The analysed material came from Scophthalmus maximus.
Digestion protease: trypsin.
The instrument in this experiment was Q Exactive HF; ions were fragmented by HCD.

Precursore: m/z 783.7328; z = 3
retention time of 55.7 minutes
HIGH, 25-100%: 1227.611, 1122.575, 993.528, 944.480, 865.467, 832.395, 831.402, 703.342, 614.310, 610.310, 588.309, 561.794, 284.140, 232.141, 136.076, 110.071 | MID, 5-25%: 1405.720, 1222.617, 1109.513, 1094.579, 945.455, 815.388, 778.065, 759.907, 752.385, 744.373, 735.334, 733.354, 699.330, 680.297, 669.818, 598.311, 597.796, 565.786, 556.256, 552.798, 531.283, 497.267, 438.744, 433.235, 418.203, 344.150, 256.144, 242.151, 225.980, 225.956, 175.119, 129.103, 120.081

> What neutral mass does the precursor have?
2348.177 Da [(m/z − 1.00728) × 3].

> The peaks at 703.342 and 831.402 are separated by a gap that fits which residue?
Here the gap is 128.060, a match for glutamine (Q) with its residue mass of 128.059.

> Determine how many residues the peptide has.
A total of 21 residues.

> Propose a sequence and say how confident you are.
* RPPAGLC(cam)LQEPWLQDGLADGR	confident

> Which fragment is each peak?
175.119 is y1, 232.141 is y2, 418.203 is y4, 531.283 is y5, 588.309 is y6, 703.342 is y7, 831.402 is y8, 944.480 is y9, 565.786 is y10 2+, 1227.611 is y11, 614.310 is y11 2+, 752.385 is b7, 865.467 is b8, 433.235 is b8 2+, 993.528 is b9, 497.267 is b9 2+, 1122.575 is b10, 561.794 is b10 2+, 610.310 is b11 2+, 1405.720 is b12, 759.907 is b13 2+, 669.818 is y12-H2O 2+, 1094.579 is a10, 778.065 is precursor-NH3 3+, 242.151 is int LQ, 256.144 is int PW-CO, 284.140 is int PW

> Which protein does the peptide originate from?
non-specific serine/threonine protein kinase (LOC118311105, A0A8D3D586), residues 3047 to 3067; the same sequence is also encoded elsewhere (other genes: 2).

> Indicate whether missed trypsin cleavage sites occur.
Missed cleavages: none.

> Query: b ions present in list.
b7, b8, b9, b10, b11, b12 and b13.